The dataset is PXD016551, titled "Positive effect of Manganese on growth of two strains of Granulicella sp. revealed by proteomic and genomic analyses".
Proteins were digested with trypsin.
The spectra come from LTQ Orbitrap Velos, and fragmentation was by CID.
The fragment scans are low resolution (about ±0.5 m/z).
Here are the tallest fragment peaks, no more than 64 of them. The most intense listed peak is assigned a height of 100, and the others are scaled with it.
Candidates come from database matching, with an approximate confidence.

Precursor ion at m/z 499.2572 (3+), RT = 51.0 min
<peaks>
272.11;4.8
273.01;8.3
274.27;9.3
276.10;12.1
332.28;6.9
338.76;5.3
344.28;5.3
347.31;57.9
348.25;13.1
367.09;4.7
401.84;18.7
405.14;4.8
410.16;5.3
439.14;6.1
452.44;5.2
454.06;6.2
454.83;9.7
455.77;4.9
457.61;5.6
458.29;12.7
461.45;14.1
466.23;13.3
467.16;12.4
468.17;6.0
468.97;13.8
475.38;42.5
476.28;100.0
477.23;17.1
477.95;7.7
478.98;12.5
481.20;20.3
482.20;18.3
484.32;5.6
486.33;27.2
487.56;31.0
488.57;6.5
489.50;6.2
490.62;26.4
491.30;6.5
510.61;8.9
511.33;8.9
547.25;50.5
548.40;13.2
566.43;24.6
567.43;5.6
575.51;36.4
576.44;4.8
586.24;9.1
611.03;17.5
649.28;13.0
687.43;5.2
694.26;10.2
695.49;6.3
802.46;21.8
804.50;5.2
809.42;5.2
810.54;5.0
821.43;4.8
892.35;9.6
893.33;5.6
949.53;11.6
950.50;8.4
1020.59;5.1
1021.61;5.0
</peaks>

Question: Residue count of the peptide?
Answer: Length: 13 residues.

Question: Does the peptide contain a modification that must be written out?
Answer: No modification to report.

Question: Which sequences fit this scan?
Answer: KPVNFTDFAEATR
How sure: confident
Could also be: nothing close

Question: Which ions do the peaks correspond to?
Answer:
274.27,y5^2
276.10,y2
344.28,b6^2
347.31,y3
401.84,b7^2
405.14,y7^2
439.14,b4
458.29,y4-H2O
466.23,b8-H2O^2
475.38,b8^2
476.28,y4
477.23,y4+i
510.61,b9^2
547.25,y5
548.40,y5+i
566.43,b10-H2O^2
575.51,b10^2
586.24,b5 or y10^2
611.03,b11^2
687.43,b6
694.26,y6
802.46,b7
809.42,y7
949.53,b8
950.50,b8+i
1020.59,b9

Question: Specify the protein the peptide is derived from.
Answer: CheY-like chemotaxis protein (HDF16_000494, A0A7W7Z9L7, Granulicella aggregans), residues 113 to 125.